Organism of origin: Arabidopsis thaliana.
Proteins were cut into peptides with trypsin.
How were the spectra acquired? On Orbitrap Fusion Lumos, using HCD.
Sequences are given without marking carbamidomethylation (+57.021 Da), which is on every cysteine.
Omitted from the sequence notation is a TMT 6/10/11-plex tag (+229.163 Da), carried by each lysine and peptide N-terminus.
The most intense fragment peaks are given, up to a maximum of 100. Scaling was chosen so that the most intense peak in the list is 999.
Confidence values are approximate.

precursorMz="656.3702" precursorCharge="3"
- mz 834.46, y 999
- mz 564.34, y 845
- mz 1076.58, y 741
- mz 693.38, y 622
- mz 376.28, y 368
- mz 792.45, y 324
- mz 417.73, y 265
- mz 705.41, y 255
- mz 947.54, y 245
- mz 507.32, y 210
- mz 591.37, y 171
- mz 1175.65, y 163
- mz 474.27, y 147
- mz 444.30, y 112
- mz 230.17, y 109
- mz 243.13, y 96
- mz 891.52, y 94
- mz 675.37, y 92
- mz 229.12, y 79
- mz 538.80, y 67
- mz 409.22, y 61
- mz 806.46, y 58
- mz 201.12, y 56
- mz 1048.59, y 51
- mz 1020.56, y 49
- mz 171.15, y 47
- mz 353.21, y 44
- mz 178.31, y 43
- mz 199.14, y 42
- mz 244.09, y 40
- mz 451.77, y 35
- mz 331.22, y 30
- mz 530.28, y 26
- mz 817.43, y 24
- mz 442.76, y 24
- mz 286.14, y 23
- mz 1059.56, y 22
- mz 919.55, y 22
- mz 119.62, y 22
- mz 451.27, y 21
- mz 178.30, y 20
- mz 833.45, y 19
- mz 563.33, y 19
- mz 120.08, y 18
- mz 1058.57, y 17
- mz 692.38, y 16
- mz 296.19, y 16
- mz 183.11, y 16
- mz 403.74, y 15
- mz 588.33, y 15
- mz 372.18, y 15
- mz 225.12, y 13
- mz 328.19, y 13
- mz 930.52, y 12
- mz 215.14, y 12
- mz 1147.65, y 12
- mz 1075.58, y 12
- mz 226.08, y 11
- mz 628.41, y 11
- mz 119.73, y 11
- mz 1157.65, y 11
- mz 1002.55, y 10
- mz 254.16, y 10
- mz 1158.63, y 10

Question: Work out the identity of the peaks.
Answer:
  376.28 y1
  507.32 y2
  254.16 y2(2+)
  564.34 y3
  693.38 y4
  792.45 y5
  891.52 y6
  1020.56 y7
  331.22 b1
  444.30 b2
  591.37 b3
  705.41 b4
  834.46 b5
  947.54 b6
  1076.58 b7
  1175.65 b8
  675.37 y4-H2O
  1002.55 y7-H2O
  817.43 b5-NH3
  930.52 b6-NH3
  1058.57 b7-H2O
  1059.56 b7-NH3
  1157.65 b8-H2O
  1158.63 b8-NH3
  806.46 a5
  919.55 a6
  1048.59 a7
  1147.65 a8
  171.15 internal-VV-CO
  199.14 internal-VV
  201.12 internal-EV-CO
  215.14 internal-EL-CO
  225.12 internal-EL-H2O
  226.08 internal-NE-H2O
  229.12 internal-EV
  243.13 internal-EL
  244.09 internal-NE
  286.14 internal-VEG
  328.19 internal-EVV
  372.18 internal-ELE
  120.08 imm. F
  230.17 intact tag

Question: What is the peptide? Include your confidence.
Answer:
  TLFNELEVVEGMK | very high

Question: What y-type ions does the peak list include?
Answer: y1, y2, y3, y4, y5, y6 and y7.

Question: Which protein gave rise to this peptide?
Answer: Chaperonin CPN60, mitochondrial (CPN60, P29197), residues 212 to 224; number of other genes with the same peptide: 5.

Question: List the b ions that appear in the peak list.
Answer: b1, b2, b3, b4, b5, b6, b7 and b8.